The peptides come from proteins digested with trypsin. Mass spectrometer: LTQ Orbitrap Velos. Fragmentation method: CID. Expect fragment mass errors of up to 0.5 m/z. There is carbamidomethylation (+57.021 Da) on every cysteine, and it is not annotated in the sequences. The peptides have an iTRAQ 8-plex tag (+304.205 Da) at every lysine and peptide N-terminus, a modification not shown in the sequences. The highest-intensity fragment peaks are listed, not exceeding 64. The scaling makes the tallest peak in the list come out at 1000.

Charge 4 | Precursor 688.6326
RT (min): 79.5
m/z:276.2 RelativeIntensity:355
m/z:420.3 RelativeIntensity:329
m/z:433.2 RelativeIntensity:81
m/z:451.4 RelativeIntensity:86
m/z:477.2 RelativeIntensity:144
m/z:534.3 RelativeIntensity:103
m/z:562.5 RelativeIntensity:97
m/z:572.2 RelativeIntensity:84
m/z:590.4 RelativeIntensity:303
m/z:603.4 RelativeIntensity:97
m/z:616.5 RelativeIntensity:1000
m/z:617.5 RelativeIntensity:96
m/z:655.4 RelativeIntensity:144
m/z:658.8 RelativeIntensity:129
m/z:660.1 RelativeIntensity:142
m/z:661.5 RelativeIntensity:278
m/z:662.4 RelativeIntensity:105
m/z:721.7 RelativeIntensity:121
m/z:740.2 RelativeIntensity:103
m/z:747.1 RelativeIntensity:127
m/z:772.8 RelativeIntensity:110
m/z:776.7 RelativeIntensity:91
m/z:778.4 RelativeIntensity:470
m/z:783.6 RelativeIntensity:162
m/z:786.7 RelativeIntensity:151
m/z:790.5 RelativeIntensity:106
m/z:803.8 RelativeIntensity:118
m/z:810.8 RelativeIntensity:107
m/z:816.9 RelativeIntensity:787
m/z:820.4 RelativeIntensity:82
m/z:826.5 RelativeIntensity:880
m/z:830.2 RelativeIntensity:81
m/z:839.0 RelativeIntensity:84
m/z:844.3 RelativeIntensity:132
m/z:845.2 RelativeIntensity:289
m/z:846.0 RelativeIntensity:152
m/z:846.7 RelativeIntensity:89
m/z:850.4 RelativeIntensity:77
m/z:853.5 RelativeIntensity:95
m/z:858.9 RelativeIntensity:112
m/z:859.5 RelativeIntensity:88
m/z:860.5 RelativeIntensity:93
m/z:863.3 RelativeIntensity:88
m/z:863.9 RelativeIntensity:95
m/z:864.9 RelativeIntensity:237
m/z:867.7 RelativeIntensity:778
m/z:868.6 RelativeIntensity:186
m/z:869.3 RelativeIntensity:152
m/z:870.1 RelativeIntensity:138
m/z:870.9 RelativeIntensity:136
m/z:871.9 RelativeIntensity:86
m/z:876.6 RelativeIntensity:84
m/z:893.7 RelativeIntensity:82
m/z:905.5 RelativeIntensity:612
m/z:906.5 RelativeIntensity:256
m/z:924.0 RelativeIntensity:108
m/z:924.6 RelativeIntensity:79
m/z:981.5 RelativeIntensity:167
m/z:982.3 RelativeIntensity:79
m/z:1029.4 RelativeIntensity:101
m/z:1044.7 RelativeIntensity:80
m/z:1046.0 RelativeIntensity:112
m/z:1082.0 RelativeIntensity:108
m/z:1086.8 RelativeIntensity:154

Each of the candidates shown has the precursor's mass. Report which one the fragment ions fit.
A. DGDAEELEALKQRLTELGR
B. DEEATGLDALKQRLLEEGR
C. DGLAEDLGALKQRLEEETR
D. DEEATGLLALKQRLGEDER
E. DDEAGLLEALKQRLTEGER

C, namely DGLAEDLGALKQRLEEETR.

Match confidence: 0.99
Fragment assignments:
* 276.2 = y_2
* 534.3 = y_4
* 747.1 = y_9 2+
* 803.8 = y_10 2+
* 839.0 = y_11 2+
* 867.7 = y_12 2+
* 616.5 = y_13 3+
* 981.5 = y_14 2+
* 1082.0 = y_16 2+
* 778.4 = y_18 3+
* 420.3 = b_1
* 477.2 = b_2
* 590.4 = b_3
* 661.5 = b_4
* 790.5 = b_5
* 905.5 = b_6
* 846.7 = b_11 2+
* 826.5 = b_17 3+
* 562.5 = a_3
* 662.4 = b_4 M+1
* 906.5 = b_6 M+1